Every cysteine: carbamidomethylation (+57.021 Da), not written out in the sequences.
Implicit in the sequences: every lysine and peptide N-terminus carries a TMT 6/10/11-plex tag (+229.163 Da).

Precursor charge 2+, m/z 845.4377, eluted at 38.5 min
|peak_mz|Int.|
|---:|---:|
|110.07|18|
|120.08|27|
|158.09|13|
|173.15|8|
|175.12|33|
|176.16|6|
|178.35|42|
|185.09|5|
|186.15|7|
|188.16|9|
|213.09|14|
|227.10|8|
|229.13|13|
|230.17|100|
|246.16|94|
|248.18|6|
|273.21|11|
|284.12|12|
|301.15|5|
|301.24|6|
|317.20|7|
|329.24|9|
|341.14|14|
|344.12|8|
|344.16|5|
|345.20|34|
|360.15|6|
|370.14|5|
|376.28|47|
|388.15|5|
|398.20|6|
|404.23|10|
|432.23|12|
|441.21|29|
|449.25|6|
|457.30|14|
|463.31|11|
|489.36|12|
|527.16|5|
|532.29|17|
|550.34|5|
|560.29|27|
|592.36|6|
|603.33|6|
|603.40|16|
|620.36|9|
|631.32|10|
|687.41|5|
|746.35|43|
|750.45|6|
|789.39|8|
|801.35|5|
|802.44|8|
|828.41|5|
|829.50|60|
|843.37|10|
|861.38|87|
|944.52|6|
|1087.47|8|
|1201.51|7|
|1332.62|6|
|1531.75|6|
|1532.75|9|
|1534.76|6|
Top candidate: DSQADDPENIK (prob. 0.99)
Modified residues: only the fixed ones
Chemical formula: C65[13C]8H118N16[15N]2O27
Calculated monoisotopic mass: 1688.8623 Da
Mass error: -0.9 ppm
Intensity explained: 50%
Bonds covered: 9 of 10
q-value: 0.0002
Protein match: Eukaryotic translation initiation factor 4 gamma 3 (EIF4G3, O43432)
Protein positions: 740-750
Observed mass: 1688.861 Da
Stretches of unproven order: P7-E8
Annotated peaks: 376.28 is y1+; 489.36 is y2+; 603.40 is y3+; 829.50 is y5+; 944.52 is y6+; 345.20 is b1+; 432.23 is b2+; 560.29 is b3+; 631.32 is b4+; 746.35 is b5+; 861.38 is b6+; 1087.47 is b8+; 1201.51 is b9+; 843.37 is b6-H2O+; 317.20 is a1+; 404.23 is a2+; 532.29 is a3+; 603.33 is a4+; 341.14 is int(PEN); 230.17 is cleaved tag

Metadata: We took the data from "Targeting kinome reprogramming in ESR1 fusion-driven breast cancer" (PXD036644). Species listed for the study: Homo sapiens and Mus musculus. Recorded for this sample: material: patient-derived xenograft tumor; clinical group: ER-positive breast cancer; fraction: 04. Protease used: trypsin. The peptide ions were fragmented by HCD; the mass spectrometer was LTQ Orbitrap.